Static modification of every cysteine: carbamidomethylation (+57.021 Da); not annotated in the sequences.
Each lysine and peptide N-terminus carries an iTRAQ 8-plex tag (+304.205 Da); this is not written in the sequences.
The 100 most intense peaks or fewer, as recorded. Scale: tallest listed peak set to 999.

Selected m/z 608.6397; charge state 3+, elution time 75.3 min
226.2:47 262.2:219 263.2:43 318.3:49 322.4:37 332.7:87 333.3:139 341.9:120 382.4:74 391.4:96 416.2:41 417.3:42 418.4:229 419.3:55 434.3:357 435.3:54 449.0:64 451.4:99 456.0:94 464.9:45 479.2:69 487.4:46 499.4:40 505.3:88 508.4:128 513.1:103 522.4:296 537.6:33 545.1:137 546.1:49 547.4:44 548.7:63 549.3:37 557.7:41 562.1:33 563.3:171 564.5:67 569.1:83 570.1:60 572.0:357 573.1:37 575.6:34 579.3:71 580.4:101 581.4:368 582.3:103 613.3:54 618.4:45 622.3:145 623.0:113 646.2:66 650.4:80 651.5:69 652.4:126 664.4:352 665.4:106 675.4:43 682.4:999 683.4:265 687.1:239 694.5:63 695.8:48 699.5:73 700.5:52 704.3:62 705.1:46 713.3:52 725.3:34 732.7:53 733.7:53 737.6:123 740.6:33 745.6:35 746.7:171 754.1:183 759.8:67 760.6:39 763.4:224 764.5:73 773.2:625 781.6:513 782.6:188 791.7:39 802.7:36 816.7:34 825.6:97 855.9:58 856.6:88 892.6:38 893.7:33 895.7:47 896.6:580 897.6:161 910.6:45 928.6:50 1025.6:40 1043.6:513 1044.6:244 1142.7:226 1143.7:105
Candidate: LSFEDFVTM(ox)TASR [almost certain]
Modifications: oxidation on M9 | Theoretical neutral mass: 1822.9078 Da | Intensity explained: 63% | Bond coverage: 11 of 12 | Protein: Peflin (Pef1, Q641Z8)
Annotated peaks: y2 (262.2), y3 (333.3), y6 2+ (341.9), y7 2+ (391.4), y4-NH3 (417.3), b1 (418.4), b1 M+1 (419.3), y4 (434.3), y4 M+1 (435.3), y8-H2O 2+ (456.0), y8 2+ (464.9), b2-H2O (487.4), b2 (505.3), y9 2+ or b6 2+ (522.4), b7 2+ (572.0), y5 (581.4), y5 M+1 (582.3), b8 2+ (622.3), b3 (652.4), y6 (682.4), y6 M+1 (683.4), b9-H2O 2+ (687.1), b10-H2O 2+ (737.6), b10 2+ (746.7), y7-H2O or b4-H2O (763.4), b11-H2O 2+ (773.2), b4 or y7 (781.6), b12 2+ (825.6), b5 (896.6), b5 M+1 (897.6), y8-H2O (910.6), y8 (928.6), y9 or b6 (1043.6), b7 (1142.7), b7 M+1 (1143.7)

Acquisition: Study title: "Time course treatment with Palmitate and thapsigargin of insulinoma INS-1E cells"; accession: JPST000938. Sampled organism(s): Rattus rattus. The sample: material: INS-1E insulinoma cells; strain: INS-1E. Proteins were cut into peptides with trypsin. Mass spectrometer: LTQ Orbitrap Velos. Fragmentation method: CID. Fragment masses are of low resolution, good to about 0.5 m/z.